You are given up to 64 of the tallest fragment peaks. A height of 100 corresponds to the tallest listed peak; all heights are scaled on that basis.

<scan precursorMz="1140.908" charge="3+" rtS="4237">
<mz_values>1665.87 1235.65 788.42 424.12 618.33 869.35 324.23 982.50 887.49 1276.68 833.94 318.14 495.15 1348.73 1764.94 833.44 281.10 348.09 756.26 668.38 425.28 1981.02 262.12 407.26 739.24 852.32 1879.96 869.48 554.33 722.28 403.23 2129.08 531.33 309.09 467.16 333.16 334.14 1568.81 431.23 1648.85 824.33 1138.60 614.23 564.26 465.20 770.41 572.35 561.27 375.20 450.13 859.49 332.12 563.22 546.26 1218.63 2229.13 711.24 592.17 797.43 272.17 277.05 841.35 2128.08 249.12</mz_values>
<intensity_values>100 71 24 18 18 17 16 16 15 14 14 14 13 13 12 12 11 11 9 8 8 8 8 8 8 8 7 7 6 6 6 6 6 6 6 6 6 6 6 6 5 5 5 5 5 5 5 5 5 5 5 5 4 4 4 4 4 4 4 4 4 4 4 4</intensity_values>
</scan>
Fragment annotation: -
ID: no peptide assigned

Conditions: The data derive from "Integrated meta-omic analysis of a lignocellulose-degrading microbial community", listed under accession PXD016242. Sample conditions: organism: SEM1b microbial consortium (Ruminiclostridium thermocellum, Coprothermobacter proteolyticus, Methanothermobacter thermautotrophicus and others); material: cells from culture; medium: spruce cellulose medium; time: 23 h. The protein sample was treated with trypsin for digestion. Acquired on Q Exactive with HCD.